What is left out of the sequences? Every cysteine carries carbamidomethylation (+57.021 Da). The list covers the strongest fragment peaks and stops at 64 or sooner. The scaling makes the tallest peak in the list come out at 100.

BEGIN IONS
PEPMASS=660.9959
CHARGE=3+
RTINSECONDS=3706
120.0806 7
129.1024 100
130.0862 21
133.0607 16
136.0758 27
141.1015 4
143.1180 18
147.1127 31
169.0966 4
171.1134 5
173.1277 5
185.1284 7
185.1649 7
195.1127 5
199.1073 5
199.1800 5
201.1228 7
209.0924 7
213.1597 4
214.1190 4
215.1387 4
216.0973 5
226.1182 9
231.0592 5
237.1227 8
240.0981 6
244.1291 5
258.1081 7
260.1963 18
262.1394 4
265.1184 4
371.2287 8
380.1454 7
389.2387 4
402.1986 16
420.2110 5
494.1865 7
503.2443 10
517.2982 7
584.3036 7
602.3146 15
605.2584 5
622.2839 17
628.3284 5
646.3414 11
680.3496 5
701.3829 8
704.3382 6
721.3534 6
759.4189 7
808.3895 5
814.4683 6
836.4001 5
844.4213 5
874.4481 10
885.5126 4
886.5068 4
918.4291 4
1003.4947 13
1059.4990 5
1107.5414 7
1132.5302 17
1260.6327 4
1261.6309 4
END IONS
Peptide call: KNTYDVKEEDIEQELK
Posterior probability: 99%
Mods: none
Elemental formula: C85H137N21O33
Mass error: -1.5 ppm
Intensity explained: 58%
Backbone bonds with an ion: 11 of 15
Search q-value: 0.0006
Measured neutral mass: 1979.966 Da
Stretches of unproven order: K1-D5
Peak identities: 129.1024 (y1-H2O+) | 147.1127 (y1+) | 136.0758 (immonium Y) | 130.0862 (y1-NH3+) | 260.1963 (y2+) | 622.2839 (b5+) | 1132.5302 (y9+) | 1003.4947 (y8+) | 646.3414 (y5+) | 874.4481 (y7+) | 226.1182 (b2-NH3+) | 371.2287 (y3-H2O+) | 517.2982 (y4+) | 380.1454 (int TYD) | 494.1865 (int NTYD) | 759.4189 (y6+) | 1107.5414 (b9+) | 721.3534 (b6+) | 605.2584 (b5-NH3+) | 680.3496 (y11++) | 628.3284 (y5-H2O+) | 389.2387 (y3+) | 1261.6309 (y10+ isotope) | 918.4291 (y15-NH3++) | 1260.6327 (y10+)

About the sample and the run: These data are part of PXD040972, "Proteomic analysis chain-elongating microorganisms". Cleaved with trypsin. MS/MS on Q Exactive, fragmentation by HCD.